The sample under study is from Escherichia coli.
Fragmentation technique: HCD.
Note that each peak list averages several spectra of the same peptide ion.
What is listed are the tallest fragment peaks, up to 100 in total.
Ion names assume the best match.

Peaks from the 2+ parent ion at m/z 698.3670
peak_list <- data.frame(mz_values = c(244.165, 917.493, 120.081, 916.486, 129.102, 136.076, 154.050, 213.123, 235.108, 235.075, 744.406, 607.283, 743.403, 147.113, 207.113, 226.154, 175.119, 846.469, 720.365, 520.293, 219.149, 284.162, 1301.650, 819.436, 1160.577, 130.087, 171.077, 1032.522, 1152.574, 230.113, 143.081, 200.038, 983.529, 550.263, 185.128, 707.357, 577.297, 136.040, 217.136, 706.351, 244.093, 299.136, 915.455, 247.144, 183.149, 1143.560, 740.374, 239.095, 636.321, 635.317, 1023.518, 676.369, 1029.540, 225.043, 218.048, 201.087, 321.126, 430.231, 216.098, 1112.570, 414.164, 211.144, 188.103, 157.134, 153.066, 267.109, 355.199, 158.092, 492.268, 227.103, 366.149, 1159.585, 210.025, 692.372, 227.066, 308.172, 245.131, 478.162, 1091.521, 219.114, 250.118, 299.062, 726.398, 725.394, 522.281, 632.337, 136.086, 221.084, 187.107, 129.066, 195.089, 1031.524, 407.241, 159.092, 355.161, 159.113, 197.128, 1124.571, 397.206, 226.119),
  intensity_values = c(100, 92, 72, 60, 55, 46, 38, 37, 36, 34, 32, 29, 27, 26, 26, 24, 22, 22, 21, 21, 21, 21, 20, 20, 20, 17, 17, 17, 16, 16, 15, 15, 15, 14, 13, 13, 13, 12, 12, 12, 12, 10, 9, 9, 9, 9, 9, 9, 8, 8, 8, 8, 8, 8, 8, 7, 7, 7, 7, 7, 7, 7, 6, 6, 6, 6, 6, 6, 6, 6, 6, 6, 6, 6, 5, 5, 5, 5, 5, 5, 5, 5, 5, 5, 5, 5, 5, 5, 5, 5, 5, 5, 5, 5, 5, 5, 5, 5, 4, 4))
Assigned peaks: y1 (147.11), y2 (244.17), y4 (430.23), y5 (577.30), y6 (676.37), y8 (846.47), y9 (983.53), y9^2 (492.27), y10 (1112.57), b2 (213.12), b3 (284.16), b5 (550.26), b6 (607.28), b7 (720.37), b8 (819.44), b10 (1023.52), b11 (1152.57), y1-H2O (129.10), y1-NH3 (130.09), y2-H2O (226.15), y3-H2O (355.20), a2 (185.13), a7 (692.37), a11 (1124.57), int HGI (308.17), int HGIV (407.24), immonium F (120.08)
Candidate: (fo)-ALAEHGIVFGEPK (secure, 99%)
Mods: formylation on the N-terminus
Elemental formula: C64H98N16O19
Taxon: Escherichia coli